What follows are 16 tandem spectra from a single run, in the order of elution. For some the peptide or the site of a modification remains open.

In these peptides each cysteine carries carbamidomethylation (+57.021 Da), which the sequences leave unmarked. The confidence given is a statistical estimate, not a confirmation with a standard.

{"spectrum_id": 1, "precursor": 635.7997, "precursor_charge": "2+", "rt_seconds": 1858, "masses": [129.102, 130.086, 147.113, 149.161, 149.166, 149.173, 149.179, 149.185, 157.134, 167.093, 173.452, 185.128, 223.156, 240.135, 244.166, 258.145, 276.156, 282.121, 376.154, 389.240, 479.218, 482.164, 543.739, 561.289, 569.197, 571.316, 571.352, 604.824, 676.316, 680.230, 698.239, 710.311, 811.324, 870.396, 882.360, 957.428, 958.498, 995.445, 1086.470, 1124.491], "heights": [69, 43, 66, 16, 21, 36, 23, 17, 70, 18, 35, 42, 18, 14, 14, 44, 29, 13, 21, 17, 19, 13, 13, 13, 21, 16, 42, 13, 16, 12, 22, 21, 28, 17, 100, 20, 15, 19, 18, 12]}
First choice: unknown

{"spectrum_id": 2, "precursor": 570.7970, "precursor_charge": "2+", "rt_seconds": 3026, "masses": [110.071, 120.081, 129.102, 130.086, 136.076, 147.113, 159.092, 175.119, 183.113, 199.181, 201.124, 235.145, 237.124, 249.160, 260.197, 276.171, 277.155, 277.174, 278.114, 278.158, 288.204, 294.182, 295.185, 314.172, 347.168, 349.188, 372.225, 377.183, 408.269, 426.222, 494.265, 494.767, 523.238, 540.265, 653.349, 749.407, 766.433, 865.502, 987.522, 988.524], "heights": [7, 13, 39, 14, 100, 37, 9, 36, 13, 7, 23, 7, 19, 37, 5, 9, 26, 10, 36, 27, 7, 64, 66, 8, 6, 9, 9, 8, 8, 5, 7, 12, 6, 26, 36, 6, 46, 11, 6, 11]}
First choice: unidentified

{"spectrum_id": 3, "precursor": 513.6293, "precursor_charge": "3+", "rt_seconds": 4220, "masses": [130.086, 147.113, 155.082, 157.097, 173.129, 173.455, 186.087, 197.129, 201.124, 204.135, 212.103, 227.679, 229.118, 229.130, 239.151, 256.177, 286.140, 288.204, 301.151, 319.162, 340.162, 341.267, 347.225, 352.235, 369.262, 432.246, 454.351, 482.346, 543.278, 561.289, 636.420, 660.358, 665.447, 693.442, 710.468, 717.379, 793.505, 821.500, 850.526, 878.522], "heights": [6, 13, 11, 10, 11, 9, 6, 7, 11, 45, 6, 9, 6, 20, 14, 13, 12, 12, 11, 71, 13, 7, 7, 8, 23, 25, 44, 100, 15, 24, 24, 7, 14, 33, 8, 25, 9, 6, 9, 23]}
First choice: none found

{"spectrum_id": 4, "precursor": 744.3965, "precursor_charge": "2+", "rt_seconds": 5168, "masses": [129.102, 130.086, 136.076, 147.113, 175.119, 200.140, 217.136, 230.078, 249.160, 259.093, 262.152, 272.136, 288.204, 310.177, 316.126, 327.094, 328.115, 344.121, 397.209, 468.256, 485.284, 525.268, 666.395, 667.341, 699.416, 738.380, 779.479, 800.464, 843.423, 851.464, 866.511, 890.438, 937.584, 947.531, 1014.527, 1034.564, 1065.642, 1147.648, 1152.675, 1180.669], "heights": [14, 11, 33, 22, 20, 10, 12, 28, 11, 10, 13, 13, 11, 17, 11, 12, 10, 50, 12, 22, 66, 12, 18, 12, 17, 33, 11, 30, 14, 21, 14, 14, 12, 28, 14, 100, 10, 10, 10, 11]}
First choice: unidentified

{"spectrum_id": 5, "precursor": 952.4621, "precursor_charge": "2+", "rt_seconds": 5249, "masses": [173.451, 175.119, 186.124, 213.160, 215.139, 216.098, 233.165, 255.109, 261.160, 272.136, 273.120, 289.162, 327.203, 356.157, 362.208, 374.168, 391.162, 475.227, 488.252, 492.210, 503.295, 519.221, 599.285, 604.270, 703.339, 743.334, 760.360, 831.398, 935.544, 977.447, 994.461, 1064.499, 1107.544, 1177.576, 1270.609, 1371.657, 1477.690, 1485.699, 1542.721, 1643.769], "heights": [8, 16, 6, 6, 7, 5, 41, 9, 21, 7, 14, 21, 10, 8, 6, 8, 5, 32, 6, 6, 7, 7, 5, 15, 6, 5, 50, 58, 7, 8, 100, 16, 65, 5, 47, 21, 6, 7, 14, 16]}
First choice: FLTGNTYLYAGVEGENR [99%]
Fragment assignments: y(1) +R at 175.119; y(2) +N at 289.162; y(4) +GE at 475.227; y(5) +E at 604.270; y(6) +V at 703.339; y(7) +G at 760.360; y(8) +A at 831.398; y(9) +Y at 994.461; y(10) +L at 1107.544; y(11) +Y at 1270.609; y(12) +T at 1371.657; y(13) +N at 1485.699; y(14) +G at 1542.721; y(15) +T at 1643.769; b(2) +FL at 261.160; b(3) +T at 362.208; y(2)-17 at 272.136; y(7)-17 at 743.334; a(2) at 233.165; int. LT at 215.139; int. NT at 216.098; int. TGN-18 at 255.109; int. TGN at 273.120; int. TGNT at 374.168

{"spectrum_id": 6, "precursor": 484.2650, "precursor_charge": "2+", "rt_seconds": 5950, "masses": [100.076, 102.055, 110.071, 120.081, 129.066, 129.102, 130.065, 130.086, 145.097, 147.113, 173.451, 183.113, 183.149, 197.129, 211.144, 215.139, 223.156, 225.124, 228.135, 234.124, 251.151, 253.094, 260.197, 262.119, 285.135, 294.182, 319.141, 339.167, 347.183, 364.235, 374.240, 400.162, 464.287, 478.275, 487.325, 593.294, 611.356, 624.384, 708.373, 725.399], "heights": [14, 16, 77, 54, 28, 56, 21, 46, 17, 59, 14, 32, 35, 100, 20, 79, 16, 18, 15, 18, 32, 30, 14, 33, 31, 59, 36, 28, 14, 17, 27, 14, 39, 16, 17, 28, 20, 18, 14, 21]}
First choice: EINFGLFK [95%]
Fragment assignments: y(1) +K at 147.113; y(2) +F at 294.182; y(4) +GL at 464.287; y(5) +F at 611.356; y(6) +N at 725.399; y(1)-18 at 129.102; y(1)-17 at 130.086; y(6)-17 at 708.373; b(2)-18 at 225.124; b(3)-18 at 339.167; a(1) at 102.055; a(2) at 215.139; int. NFG at 319.141; immonium F at 120.081

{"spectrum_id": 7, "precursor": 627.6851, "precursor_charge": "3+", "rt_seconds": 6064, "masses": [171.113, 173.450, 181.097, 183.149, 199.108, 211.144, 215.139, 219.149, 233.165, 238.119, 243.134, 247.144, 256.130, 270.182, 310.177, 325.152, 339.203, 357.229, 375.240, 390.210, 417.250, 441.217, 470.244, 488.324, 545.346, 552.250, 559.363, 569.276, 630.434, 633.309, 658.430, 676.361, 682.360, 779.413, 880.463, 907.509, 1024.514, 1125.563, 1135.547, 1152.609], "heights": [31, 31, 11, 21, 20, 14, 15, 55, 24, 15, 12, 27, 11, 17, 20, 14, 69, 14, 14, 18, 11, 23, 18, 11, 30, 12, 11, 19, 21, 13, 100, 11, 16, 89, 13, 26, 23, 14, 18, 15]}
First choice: unknown
Several fragments fit a peptide of similar m/z: KFVLGLPTGSTPLQMYK [z=3] - y(2) at 310.177; b(3) at 375.240; y(3) at 441.217; b(4) at 488.324; b(5) at 545.346; y(4) at 569.276; b(6) at 658.430; y(5) at 682.360; y(6) at 779.413; y(7) at 880.463; y(9) at 1024.514; y(10) at 1125.563

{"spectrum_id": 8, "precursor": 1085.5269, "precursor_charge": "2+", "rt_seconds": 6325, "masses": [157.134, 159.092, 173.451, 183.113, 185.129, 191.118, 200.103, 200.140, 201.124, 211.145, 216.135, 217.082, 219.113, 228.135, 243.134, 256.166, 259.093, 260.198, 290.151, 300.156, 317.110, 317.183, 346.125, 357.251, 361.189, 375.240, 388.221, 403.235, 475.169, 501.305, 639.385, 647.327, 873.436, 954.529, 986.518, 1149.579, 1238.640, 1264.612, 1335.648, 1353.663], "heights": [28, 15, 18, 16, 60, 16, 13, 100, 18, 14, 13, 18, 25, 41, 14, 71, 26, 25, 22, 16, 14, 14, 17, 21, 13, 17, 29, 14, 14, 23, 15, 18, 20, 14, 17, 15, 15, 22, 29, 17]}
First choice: unassigned

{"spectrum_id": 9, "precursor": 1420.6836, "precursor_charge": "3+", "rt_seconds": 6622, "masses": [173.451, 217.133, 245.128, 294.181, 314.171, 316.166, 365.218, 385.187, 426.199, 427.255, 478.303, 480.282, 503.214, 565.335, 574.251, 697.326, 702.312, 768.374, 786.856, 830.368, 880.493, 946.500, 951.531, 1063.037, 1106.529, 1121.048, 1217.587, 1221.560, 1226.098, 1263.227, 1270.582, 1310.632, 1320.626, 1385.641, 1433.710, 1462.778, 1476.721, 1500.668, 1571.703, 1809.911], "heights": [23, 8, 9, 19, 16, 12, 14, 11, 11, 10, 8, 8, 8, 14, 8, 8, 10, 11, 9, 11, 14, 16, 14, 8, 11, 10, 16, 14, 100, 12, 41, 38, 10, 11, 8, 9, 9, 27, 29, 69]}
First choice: no reliable match

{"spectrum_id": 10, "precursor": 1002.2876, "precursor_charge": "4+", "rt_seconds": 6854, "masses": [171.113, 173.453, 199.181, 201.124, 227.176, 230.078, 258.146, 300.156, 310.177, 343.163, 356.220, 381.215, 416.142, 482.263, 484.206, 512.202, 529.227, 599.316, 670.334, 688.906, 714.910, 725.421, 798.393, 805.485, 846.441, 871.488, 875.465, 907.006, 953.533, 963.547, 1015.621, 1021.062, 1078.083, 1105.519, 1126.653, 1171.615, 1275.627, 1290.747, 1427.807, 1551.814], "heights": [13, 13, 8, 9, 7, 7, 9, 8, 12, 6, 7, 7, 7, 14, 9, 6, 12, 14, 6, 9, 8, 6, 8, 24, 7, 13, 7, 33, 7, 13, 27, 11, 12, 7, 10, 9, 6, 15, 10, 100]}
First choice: unknown

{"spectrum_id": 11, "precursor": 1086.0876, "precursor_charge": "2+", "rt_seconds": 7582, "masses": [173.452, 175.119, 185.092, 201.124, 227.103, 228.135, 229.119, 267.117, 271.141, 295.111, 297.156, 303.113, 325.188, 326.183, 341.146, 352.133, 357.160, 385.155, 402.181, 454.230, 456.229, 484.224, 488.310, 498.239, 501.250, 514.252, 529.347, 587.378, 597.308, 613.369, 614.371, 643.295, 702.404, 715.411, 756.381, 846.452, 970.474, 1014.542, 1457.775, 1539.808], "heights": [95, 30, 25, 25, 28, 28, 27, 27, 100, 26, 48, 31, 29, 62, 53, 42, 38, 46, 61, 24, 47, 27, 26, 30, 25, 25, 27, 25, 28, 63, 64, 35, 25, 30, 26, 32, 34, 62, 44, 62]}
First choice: unassigned
Several fragments fit a peptide of similar m/z: VGNMVLVDDGLLELDVVEIK [z=2] - b(3) at 271.141; b(4) at 402.181; y(4) at 488.310; b(5) at 501.250; y(5) at 587.378; y(6) at 702.404; y(13) at 1457.775

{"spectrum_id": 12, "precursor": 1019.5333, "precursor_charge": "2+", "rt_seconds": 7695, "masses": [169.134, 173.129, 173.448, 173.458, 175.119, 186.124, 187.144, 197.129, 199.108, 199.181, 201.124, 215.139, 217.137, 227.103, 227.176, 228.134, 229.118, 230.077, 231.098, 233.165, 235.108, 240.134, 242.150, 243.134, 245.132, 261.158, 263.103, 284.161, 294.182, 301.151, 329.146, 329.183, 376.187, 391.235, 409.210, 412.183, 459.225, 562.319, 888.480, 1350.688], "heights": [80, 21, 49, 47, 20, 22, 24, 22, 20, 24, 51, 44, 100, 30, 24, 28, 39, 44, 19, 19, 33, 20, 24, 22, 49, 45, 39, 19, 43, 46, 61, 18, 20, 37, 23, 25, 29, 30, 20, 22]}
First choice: GGDVIFVADSNINTLIDFK [35%]; GGDVVFIADSNINTLIDFK [35%]; anything else [30%]
Different peptides fit this precursor.
Fragment assignments for the first candidate: y(2) +FK at 294.182; y(3) +D at 409.210; y(12) at 1350.688; b(3) +GGD at 230.077; b(4) +V at 329.146; a(4) at 301.151

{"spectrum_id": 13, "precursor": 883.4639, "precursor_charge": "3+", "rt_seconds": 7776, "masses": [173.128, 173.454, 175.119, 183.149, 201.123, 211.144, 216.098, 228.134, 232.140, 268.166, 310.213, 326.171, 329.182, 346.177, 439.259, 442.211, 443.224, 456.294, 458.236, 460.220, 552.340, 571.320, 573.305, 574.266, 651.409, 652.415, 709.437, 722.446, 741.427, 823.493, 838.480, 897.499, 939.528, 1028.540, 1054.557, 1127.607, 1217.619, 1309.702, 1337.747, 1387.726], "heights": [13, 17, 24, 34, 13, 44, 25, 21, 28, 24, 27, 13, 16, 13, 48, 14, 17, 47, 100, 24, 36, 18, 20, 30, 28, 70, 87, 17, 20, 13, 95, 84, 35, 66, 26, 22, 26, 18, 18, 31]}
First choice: unknown
Several fragments fit a peptide of similar m/z: NTLNMIPFTNIGLYDTPGLIPEGR [z=3] - y(1) at 175.119; b(2) at 216.098; y(2) at 232.140; b(3) at 329.182; b(4) at 443.224; y(4) at 458.236; y(5) at 571.320; b(5) at 574.266; y(7) at 741.427; y(8) at 838.480; y(9) at 939.528; y(10) at 1054.557; y(11) at 1217.619; y(13) at 1387.726

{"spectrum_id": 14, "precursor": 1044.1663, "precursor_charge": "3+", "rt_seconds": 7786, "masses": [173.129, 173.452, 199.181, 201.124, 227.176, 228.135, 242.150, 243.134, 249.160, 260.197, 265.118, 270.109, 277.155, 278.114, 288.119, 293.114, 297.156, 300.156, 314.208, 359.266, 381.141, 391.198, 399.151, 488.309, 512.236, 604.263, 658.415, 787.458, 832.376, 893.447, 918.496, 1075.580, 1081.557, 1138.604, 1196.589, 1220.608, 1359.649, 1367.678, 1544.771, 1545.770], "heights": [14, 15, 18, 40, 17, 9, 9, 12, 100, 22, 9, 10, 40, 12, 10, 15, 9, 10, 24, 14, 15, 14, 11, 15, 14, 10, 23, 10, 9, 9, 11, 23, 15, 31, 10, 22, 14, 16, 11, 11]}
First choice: LYEGTELYNLM[Oxidation]QDGKYDYMEGIEVLK [90%]
Fragment assignments: y(2) +LK at 260.197; y(3) +V at 359.266; y(4) +E at 488.309; y(6) +GI at 658.415; y(7) +E at 787.458; y(8) +M at 918.496; y(9) +Y at 1081.557; y(11) +YD at 1359.649; y(13) +GK at 1544.771; b(2) +LY at 277.155; b(10) at 1196.589; a(2) at 249.160; int. NL at 228.135; int. EL at 243.134; int. YE-28 at 265.118; int. EGT-18 at 270.109; int. YN at 278.114; int. EGT at 288.119; int. YE at 293.114; int. EGI at 300.156; int. LYN at 391.198; y(13) iso1 at 1545.770

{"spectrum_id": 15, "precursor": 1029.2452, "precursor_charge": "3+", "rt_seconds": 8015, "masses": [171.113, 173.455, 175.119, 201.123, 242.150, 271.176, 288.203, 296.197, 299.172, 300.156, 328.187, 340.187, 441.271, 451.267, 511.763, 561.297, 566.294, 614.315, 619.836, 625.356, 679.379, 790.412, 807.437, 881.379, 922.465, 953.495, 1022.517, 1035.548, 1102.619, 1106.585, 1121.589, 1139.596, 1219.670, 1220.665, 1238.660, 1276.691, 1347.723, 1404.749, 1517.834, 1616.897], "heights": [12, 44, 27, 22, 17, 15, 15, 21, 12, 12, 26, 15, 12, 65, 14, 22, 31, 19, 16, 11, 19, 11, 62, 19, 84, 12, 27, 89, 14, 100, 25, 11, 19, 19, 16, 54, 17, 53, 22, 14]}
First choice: unassigned

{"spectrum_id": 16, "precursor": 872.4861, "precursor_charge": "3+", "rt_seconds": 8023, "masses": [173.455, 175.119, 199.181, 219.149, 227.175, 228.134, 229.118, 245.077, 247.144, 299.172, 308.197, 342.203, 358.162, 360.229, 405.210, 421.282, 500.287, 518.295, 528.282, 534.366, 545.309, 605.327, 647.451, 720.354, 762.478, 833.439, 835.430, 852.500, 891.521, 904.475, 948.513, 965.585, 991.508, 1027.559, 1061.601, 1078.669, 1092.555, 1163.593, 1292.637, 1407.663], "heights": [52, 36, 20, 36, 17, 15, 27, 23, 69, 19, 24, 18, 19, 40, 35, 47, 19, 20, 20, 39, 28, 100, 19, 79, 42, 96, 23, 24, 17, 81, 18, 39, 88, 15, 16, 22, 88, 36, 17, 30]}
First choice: not identified

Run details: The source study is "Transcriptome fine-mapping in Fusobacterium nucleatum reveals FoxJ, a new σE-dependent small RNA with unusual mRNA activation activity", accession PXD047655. The sample was taken from Fusobacterium nucleatum subsp. nucleatum ATCC 23726. Conditions of this sample: strain: ATCC 23726; material: cells; genome: NZ_CP028109.1. The peptides result from digestion with trypsin. Measured on Orbitrap Fusion (HCD).